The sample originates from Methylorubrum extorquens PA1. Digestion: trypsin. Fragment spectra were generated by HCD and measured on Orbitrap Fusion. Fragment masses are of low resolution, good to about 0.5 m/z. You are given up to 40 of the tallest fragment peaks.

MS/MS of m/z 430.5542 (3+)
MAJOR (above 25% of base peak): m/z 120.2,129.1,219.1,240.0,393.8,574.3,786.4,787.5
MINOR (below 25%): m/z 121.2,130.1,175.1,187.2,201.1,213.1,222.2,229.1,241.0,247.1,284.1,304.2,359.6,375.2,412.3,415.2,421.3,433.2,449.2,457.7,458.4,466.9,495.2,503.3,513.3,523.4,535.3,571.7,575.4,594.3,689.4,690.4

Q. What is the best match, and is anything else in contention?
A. FVEKPDAAGAER
Match confidence: very strong

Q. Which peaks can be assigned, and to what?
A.
imm F	120.2
y1	175.1
a2	219.1
b2-H2O	229.1
b2	247.1
y2	304.2
y3	375.2
y8 2+	393.8
y4-NH3	415.2
y9 2+	457.7
y5	503.3
y10-H2O 2+	513.3
y11 2+	571.7
y6	574.3
y6 M+1	575.4
y7	689.4
y7 M+1	690.4
y8	786.4

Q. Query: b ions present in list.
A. b2.

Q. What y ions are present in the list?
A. y1, y2, y3, y5, y6, y7, y8, y9 and y11.